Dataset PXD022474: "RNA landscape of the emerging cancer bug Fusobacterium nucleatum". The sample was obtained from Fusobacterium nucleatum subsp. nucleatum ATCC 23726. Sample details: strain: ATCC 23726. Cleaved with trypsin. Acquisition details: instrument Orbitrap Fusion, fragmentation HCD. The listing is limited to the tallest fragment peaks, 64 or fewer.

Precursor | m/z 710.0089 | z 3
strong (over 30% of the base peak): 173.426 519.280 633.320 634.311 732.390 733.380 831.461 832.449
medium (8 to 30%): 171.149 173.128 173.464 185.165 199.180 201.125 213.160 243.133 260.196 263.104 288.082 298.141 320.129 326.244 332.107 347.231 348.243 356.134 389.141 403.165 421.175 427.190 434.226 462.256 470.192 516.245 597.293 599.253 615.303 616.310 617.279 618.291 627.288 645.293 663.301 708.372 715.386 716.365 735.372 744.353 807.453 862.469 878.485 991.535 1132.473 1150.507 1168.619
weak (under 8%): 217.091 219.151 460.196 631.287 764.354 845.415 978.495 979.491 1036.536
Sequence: FDGTIEVTDDGFVVNGDSIK
Reliability: 99%
Modifications: none
Calculated monoisotopic mass: 2127.0008 Da
Explained intensity: 37%
Bond coverage: 12 of 19
Source protein: Glyceraldehyde-3-phosphate dehydrogenase (gap, D5RAR0)
Neutral mass: 2127.005 Da
What each peak is:
m/z 260.196: y2 +IK
m/z 347.231: y3 +S
m/z 462.256: y4 +D
m/z 519.280: y5 +G
m/z 633.320: y6 +N
m/z 732.390: y7 +V
m/z 831.461: y8 +V
m/z 263.104: b2 +FD
m/z 320.129: b3 +G
m/z 421.175: b4 +T
m/z 663.301: b6 +IE
m/z 1150.507: b11
m/z 615.303: y6-H2O
m/z 403.165: b4-H2O
m/z 516.245: b5-H2O
m/z 645.293: b6-H2O
m/z 744.353: b7-H2O
m/z 845.415: b8-H2O
m/z 1132.473: b11-H2O
m/z 288.082: internal-DDG
m/z 332.107: internal-TDD